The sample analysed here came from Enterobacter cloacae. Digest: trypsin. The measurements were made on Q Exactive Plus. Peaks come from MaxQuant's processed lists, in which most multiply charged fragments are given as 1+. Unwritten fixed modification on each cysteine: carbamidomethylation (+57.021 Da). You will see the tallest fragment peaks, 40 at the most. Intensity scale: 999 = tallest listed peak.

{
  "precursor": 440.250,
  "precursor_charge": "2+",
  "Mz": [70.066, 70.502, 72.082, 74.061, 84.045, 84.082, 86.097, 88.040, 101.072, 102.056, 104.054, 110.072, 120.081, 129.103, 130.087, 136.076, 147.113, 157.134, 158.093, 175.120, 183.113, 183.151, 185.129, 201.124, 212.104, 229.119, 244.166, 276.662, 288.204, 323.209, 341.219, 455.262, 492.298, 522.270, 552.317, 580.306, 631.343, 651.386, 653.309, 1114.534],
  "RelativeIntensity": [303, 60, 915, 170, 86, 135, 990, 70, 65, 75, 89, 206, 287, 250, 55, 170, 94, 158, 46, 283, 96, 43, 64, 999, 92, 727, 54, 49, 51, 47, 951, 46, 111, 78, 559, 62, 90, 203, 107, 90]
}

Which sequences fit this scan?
{"DLVPNPPK": "high"}

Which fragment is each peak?
- 70.066: Imm-P
- 72.082: Imm-V
- 84.082: Imm-K-17
- 86.097: Imm-L/I
- 88.040: a1
- 129.103: y1-18
- 130.087: y1-17
- 147.113: y1
- 201.124: a2
- 212.104: int PN
- 229.119: b2
- 244.166: y2
- 276.662: y5(2+)
- 323.209: y3-18
- 341.219: y3
- 455.262: y4
- 552.317: y5
- 651.386: y6

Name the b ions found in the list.
b2.

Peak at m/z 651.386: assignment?
The identity of the m/z 651.386 peak is y6: the last 6 residues (VPNPPK), charge 1+.